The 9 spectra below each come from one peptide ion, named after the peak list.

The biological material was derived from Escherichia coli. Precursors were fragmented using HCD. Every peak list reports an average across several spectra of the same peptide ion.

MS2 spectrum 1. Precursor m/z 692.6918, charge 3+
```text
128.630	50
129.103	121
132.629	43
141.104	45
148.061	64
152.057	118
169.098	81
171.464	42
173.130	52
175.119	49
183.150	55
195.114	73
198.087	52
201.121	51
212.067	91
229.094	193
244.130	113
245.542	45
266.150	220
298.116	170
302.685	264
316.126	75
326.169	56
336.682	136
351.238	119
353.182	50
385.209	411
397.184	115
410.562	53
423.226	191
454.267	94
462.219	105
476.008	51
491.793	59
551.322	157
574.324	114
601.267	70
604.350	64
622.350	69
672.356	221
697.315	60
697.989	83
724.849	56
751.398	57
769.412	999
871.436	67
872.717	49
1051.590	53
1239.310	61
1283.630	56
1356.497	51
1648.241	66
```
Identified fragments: internal PA-28 141.104; y1 148.061; internal PA 169.098; internal PP 195.114; b2-17 212.067; b2 229.094; internal DK 244.130; internal PPA 266.150; b3-18 298.116; b3 316.126; internal PID 326.169; y6^2 336.682; internal SPPA 353.182; y7^2 385.209; b4-18 397.184; internal PPID 423.226; internal PIDK 454.267; y4 462.219; internal PPIDK 551.322; y11^2 574.324; internal PPIDKA 622.350; y6 672.356; b7-17 697.315; y7-18 751.398; y7 769.412
Matches: {"NNSVADLQSPPAIPPIDKAE": "90%"}
Chemical formula: C90H146N24O32 | Intensity explained: 68% | Residues the ladder does not order: V4-S9, P10-I13, P15-I16, D17-A19

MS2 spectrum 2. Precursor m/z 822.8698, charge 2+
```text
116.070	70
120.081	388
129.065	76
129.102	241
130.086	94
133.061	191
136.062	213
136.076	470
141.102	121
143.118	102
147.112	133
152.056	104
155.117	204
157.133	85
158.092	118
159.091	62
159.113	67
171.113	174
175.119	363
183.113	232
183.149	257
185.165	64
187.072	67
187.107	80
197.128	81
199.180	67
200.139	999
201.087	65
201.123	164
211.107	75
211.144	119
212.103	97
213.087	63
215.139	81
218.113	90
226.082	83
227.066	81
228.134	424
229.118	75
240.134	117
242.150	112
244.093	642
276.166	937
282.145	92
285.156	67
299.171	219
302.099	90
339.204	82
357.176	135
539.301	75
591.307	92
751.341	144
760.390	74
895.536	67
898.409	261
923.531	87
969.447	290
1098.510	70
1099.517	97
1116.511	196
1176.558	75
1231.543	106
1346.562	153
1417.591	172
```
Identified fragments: immonium F 120.081; y1-17 158.092; y1 175.119; internal SL-18 183.113; internal AD 187.072; a2 200.139; internal SL 201.123; b2-17 211.107; b2 228.134; internal LD 229.118; y2 276.166; b3-17 282.145; b3 299.171; internal ADD 302.099; y5 591.307; y6 751.341; y7 898.409; y8 969.447; y9-18 1098.510; y9 1116.511; y10 1231.543; y11 1346.562; y12 1417.591
Matches: {"NLADDFAFC[+57.0215]SLDTR": "99%"}
Chemical formula: C70H105N19O25S | Intensity explained: 52% | Residues the ladder does not order: N1-L2, S10-D12

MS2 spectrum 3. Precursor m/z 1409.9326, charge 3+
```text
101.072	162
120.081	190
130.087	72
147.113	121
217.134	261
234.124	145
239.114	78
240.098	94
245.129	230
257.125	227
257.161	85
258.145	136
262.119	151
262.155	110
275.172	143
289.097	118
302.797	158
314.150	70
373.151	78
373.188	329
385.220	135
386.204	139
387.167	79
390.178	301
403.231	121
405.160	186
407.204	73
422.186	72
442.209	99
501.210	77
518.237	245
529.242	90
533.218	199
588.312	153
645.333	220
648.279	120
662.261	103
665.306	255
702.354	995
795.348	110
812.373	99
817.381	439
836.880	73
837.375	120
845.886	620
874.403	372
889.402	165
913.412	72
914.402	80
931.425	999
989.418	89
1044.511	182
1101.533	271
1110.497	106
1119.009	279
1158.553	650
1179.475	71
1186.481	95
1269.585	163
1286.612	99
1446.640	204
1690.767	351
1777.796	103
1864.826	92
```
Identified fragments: immonium Q 101.072; immonium F 120.081; y1-17 130.087; y1 147.113; internal PF-28 217.134; a2 234.124; internal PF 245.129; internal QQ 257.125; y2-18 257.161; y2-17 258.145; b2 262.119; y2 275.172; internal C[+57.0215]Q 289.097; internal GQQ 314.150; b3-17 373.151; internal PFQ 373.188; y3-18 385.220; y3-17 386.204; b3 390.178; y3 403.231; internal PFC[+57.0215] 405.160; internal GQQQ 442.209; b4-17 501.210; b4 518.237; internal PFC[+57.0215]Q 533.218; y5 588.312; y6 645.333; b5-17 648.279; internal PFC[+57.0215]QE 662.261; b5 665.306; y7 702.354; b6-17 795.348; b6 812.373; y8 817.381; y17-17^2 837.375; y17^2 845.886; y9 874.403; y18^2 889.402; y10-17 914.402; y10 931.425; y11 1044.511; y12 1101.533; y22-17^2 1110.497; y22^2 1119.009; y13 1158.553; b10 1186.481; y14-17 1269.585; y14 1286.612; y15 1446.640; y17 1690.767; y18 1777.796; y19 1864.826
Matches: {"NFQQFFGDDSPFC[+57.0215]QEGSPFQSSPFC[+57.0215]QGGLGGN[+0.9840]GGGQQQK": "99%"}
Chemical formula: C182H255N51O63S2 | Intensity explained: 92% | Residues the ladder does not order: N1-F2, G7-S10, P11-S17, P18-Q20, P23-F24, G35-Q36

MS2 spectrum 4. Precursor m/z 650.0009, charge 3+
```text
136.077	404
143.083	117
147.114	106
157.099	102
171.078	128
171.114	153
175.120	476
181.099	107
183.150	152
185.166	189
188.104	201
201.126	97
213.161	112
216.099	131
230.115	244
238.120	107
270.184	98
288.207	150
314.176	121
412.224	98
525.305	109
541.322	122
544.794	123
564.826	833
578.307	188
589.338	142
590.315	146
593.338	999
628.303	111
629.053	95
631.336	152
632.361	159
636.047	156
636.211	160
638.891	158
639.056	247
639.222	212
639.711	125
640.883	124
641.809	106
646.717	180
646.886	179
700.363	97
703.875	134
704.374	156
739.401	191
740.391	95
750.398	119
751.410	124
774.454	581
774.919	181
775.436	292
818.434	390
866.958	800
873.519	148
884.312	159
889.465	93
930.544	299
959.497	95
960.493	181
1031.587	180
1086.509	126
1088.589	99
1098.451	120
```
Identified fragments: immonium Y 136.077; y1 175.120; a2 188.104; b2 216.099; internal SAA 230.115; y4-18 541.322; y16^3 578.307; y10^2 590.315; y12^2 703.875; y12^2+i 704.374; y13^2 739.401; y14^2 774.919; y15^2 818.434; y16^2 866.958
Matches: {"NTPSAANISAYADIVRER": "90%"}
Chemical formula: C82H134N26O29 | Intensity explained: 29% | Protein: Replicative DNA helicase DnaB (dnaB, P0ACB0) | Protein's organism: Escherichia coli | Residues the ladder does not order: N1-T2, N7-I8, S9-E17

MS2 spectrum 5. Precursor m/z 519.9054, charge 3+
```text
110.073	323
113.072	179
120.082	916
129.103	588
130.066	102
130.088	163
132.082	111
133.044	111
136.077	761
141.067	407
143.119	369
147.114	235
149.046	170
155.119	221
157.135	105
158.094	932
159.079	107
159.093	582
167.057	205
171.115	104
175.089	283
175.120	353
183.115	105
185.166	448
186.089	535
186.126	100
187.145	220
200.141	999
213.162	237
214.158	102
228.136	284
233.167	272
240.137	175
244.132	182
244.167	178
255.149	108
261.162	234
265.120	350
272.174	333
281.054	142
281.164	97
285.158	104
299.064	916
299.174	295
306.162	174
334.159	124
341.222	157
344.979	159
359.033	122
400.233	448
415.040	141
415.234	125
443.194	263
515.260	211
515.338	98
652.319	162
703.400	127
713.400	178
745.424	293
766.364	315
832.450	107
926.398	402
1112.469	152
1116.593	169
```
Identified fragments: immonium H 110.073; immonium F 120.082; immonium C(cam) 133.044; a2 158.094; immonium W 159.093; y1 175.120; b2 186.089; y2-17 255.149; y2 272.174; b3-18 281.164; b3 299.174; y3 400.233; y4 515.260; y5 652.319; y6 766.364; y7 926.398; y8 1112.469
Matches: {"NALFWC[+57.0215]NHDQPR": "99%"}
Chemical formula: C68H96N22O19S | Intensity explained: 36% | Protein: Trehalose-6-phosphate hydrolase (treC, P28904) | Protein's organism: Escherichia coli | Residues the ladder does not order: N1-A2

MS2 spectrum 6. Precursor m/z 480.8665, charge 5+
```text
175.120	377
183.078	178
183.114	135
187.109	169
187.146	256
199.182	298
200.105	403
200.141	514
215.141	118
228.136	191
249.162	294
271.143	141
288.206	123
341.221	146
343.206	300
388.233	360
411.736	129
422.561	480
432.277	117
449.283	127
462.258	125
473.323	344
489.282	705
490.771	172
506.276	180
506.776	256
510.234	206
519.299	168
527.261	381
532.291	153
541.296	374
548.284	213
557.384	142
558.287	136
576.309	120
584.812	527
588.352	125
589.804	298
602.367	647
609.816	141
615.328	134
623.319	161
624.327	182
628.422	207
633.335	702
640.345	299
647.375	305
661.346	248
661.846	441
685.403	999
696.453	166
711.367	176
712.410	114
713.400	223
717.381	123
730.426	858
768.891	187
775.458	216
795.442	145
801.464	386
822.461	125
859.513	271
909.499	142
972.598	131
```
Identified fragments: y1 175.120; a2 200.141; b2 228.136; y2 288.206; b3 341.221; y6^2 343.206; y7^2 411.736; y12^3 422.561; y4 473.323; y9^2 490.771; y10-18^2 532.291; y10^2 541.296; y11^2 584.812; y5 588.352; y12^2 633.335; y6 685.403; b7 696.453; y7 822.461; b8 859.513; y8 909.499; b9 972.598
Matches: {"NLLKGGIYLYPSTASHPDGKLR": "99%"}
Chemical formula: C109H174N30O31 | Intensity explained: 38% | Protein: Fructose-1,6-bisphosphatase class 1 (fbp, P0A993) | Protein's organism: Escherichia coli | Residues the ladder does not order: N1-L2, K4-I7, G19-K20

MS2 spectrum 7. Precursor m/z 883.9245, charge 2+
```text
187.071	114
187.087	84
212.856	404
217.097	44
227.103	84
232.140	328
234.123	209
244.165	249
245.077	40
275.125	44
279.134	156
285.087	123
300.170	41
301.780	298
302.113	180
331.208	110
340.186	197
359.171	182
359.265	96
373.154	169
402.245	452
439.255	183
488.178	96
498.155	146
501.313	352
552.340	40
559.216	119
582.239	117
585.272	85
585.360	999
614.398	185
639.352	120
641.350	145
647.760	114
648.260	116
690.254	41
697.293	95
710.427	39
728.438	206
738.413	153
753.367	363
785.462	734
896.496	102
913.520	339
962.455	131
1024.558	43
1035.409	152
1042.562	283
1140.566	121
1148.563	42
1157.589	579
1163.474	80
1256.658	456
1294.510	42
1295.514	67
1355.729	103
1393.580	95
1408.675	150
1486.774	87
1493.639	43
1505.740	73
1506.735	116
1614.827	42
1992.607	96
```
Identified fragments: a2 234.123; y2 244.165; b3 359.171; y15^2 753.367; y10 962.455; y12 1148.563; y14 1408.675; y15 1505.740; y15+i 1506.735
Matches: {"NFPPYSVGETGMVGSPK": "90%"}
Chemical formula: C79H119N19O25S | Intensity explained: 13% | Protein: Polyribonucleotide nucleotidyltransferase (pnp, P05055) | Protein's organism: Escherichia coli | Residues the ladder does not order: N1-F2, P4-Y5, S6-V7, G8-S15, P16-K17

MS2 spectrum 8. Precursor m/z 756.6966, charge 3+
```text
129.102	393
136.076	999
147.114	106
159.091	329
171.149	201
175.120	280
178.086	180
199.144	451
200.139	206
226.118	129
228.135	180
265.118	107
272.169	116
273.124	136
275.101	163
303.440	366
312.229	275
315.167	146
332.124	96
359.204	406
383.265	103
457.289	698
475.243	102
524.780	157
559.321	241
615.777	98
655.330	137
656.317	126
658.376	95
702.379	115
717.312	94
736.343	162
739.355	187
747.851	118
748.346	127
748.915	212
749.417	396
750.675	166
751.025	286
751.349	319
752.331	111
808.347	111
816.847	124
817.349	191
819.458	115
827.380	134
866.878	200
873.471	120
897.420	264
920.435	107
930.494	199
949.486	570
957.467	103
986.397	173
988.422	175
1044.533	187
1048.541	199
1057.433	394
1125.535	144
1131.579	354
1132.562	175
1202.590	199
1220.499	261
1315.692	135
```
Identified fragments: immonium W 159.091; y1 175.120; a2 200.139; b2 228.135; a3 315.167; y6 655.330; y11^2 656.317; p-17^3 751.025; p-17^3+i 751.349; b15-17^2 827.380; y8 897.420; b9 957.467; y10 1125.535
Matches: {"NLDKTQADAWDINQGHQSAR": "90%"}
Chemical formula: C94H146N32O34 | Intensity explained: 19% | Protein: Ferrienterobactin receptor (fepA, P05825) | Protein's organism: Escherichia coli | Residues the ladder does not order: N1-L2, D3-A9, D11-I12, N13-Q14, G15-A19

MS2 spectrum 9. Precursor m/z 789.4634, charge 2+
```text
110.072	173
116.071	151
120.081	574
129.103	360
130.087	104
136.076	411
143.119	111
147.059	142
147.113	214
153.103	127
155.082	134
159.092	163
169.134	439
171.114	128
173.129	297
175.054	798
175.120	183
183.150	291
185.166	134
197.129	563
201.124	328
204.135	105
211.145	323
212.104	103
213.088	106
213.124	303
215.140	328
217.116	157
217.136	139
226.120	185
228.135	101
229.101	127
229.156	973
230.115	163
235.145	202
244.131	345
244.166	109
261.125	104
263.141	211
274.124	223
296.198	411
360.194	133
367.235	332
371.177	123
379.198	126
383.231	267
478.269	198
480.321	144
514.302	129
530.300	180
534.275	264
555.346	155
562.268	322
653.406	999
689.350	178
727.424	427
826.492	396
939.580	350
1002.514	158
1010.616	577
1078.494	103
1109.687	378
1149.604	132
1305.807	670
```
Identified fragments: y1-18 129.103; y1-17 130.087; y1 147.113; y2 204.135; internal VPV 296.198; internal PVVA 367.235; internal PVVAL 480.321; y5 514.302; y11^2 555.346; y13^2 653.406; y7 727.424; y8 826.492; y9 939.580; y10 1010.616; y11 1109.687; y13 1305.807
Matches: {"[+42.0106]-MVPVVALVGRPNVGK": "99%"}
Chemical formula: C71H124N20O18S | Intensity explained: 33% | Protein: GTPase Der (der, P0A6P5) | Protein's organism: Escherichia coli | Residues the ladder does not order: M1-V2, P3-V4, G9-R10, P11-V13